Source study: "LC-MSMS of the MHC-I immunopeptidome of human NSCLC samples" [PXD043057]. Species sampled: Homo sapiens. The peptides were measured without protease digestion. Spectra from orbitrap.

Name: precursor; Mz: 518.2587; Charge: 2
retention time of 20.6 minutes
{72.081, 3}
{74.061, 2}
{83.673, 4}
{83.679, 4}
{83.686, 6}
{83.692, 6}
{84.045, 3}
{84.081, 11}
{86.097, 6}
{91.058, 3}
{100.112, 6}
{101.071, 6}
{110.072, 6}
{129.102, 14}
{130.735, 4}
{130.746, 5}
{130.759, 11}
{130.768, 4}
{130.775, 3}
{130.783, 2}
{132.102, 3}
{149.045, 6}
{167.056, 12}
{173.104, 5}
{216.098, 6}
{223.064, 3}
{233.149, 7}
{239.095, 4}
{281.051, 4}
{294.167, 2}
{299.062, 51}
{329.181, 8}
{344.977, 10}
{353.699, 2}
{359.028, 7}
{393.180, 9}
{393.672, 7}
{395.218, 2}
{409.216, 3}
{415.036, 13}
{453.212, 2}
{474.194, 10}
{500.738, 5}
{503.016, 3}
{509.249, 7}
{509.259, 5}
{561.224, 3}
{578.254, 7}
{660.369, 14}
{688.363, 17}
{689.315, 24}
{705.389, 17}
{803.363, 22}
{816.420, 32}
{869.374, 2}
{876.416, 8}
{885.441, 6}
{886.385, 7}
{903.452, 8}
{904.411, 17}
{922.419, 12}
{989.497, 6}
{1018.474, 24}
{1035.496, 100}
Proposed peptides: {"SRDDSKNTL": 0.99}
PTMs: none; Formula: C40H70N14O18; Monoisotopic mass: 1034.4993 Da; Source protein: Immunoglobulin heavy variable 3-15 (IGHV3-15, A0A0B4J1V0); Residues: 92-100; Precursor neutral mass: 1034.503 Da; Residues whose order the peaks leave open: S1-D4
Peak labels: 689.32 [b6] | 803.36 [b7] | 904.41 [b8] | 84.08 [imm. K-17] | 474.19 [b4] | 393.18 [b7-18^2] | 876.42 [a8] | 329.18 [y3-18] | 509.25 [parent-18^2] | 393.67 [b7-17^2] | 233.15 [y2] | 86.10 [imm. L/I] | 132.10 [y1] | 561.22 [b5] | 74.06 [imm. T]